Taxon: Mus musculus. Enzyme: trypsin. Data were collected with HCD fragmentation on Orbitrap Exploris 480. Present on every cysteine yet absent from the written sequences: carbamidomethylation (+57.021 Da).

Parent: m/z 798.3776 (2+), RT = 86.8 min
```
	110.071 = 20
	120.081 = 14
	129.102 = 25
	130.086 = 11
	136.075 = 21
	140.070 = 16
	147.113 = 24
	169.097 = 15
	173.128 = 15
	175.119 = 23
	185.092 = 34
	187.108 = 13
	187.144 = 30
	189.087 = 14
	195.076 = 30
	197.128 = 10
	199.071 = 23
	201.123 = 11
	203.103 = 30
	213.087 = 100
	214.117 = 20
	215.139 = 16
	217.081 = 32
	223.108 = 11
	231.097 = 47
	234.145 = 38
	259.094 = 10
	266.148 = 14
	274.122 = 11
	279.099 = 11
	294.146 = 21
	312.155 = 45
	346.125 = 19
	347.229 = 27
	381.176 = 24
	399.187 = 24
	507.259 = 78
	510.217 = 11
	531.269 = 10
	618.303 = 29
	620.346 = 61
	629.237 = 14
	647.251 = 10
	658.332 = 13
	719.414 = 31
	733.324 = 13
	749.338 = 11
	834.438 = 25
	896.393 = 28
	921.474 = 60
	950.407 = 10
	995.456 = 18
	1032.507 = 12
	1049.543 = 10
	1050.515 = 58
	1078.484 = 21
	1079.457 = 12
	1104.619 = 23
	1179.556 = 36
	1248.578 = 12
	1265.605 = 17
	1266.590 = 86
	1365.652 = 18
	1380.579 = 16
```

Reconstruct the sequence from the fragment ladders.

With a charge of 2+, the precursor at m/z 798.3776 amounts to 1594.741 Da as a neutral molecule.

y series read C-terminus first; origin at water plus a proton (19.018):
y1 147.113: +128.095 = K
y2 234.145: +87.032 = S
y3 347.229: +113.084 = L/I
y4 507.259: +160.030 = C(+57.02)
y5 620.346: +113.087 = L/I
y6 719.414: +99.068 = V
y7 834.438: +115.024 = perhaps D
y8 921.474: +87.036 = S
y9 1050.515: +129.041 = E
y10 1179.556: +129.041 = E
y11 1266.590: +87.034 = S
y12 1365.652: +99.062 = V
Final y -> MH+: 230.10 = possibly E + T, or M + V (order not shown)

Partial sequence: <230.10>VSEES<115.024>VLCLSK. L stands for leucine or isoleucine, which have the same mass.

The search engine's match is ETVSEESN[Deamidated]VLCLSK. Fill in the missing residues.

Gap 230.10 -> ET (230.090)
Gap 115.024 -> N[Deamidated] (115.027)
Calculated mass 1594.740 Da; observed 1594.741 Da.

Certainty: firm, 99%
Annotated peaks: 147.113 (y1), 234.145 (y2), 347.229 (y3), 507.259 (y4), 620.346 (y5), 719.414 (y6), 834.438 (y7), 921.474 (y8), 1050.515 (y9), 1179.556 (y10), 1266.590 (y11), 1365.652 (y12), 231.097 (b2), 129.102 (y1-H2O), 130.086 (y1-NH3), 1032.507 (y9-H2O), 1248.578 (y11-H2O), 213.087 (b2-H2O), 312.155 (b3-H2O), 399.187 (b4-H2O), 203.103 (a2), 169.097 (VS-H2O internal), 173.128 (TV-CO internal), 187.108 (VS internal), 189.087 (SE-CO internal), 199.071 (SE-H2O internal), 201.123 (TV internal), 217.081 (SE internal), 259.094 (EE internal), 274.122 (LC internal), 346.125 (SEE internal)